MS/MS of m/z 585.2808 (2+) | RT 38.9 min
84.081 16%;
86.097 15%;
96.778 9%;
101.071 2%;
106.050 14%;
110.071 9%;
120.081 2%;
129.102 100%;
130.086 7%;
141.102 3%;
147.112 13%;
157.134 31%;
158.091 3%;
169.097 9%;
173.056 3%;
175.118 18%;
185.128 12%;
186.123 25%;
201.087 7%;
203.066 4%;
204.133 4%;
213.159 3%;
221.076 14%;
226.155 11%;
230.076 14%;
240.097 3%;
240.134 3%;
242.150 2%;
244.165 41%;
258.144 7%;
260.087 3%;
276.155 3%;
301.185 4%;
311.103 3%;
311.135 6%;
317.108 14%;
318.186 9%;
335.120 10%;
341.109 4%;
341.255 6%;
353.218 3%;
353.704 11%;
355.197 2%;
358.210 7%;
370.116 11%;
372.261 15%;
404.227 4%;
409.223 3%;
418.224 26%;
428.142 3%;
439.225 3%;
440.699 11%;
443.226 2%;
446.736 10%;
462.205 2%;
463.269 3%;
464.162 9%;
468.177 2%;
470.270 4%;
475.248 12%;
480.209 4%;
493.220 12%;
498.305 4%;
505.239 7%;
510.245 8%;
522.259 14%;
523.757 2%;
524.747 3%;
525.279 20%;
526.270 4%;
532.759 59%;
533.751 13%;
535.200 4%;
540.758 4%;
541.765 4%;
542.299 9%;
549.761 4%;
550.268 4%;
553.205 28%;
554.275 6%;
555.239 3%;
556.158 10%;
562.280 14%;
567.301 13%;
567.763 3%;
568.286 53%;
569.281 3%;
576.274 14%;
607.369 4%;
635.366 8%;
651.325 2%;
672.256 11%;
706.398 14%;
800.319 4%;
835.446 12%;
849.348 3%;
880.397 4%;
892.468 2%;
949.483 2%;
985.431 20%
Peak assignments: y1 106.050; y2 221.076; y4 335.120; y5 464.162; y6 535.200; y7 672.256; y8 800.319; y9 985.431; y9^2+ 493.220; y10^2+ 549.761; b2 185.128; b4 498.305; b5 635.366; b5^2+ 318.186; b6 706.398; b6^2+ 353.704; b7 835.446; b7^2+ 418.224; b8 892.468; b8^2+ 446.736; b9 949.483; b9^2+ 475.248; b10^2+ 532.759; y2-H2O 203.066; y3-H2O 260.087; y4-H2O 317.108; y10-H2O^2+ 540.758; b3-NH3 353.218; b7-H2O^2+ 409.223; b10-H2O^2+ 523.757; a2 157.134; a5 607.369; prec-H2O^2+ 576.274; internal GGD 230.076; immonium L/I 86.097; immonium Q 101.071; immonium H 110.071; y10^2+ 13C 550.268
Candidate sequences:
* ALK[Carbamidomethyl]QHAEGGDS (prob. 0.90)
Mods: carbamidomethylation on K3
Elemental formula: C47H76N16O19
Cleavages seen: 10 of 10
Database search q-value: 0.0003
Precursor neutral mass: 1168.547 Da

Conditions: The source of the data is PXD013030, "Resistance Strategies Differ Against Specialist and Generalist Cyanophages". The sample: organism: Synechococcus; treatment: cyanophage infection. enzyme=trypsin. MS2 spectra: HCD, acquired on Q Exactive.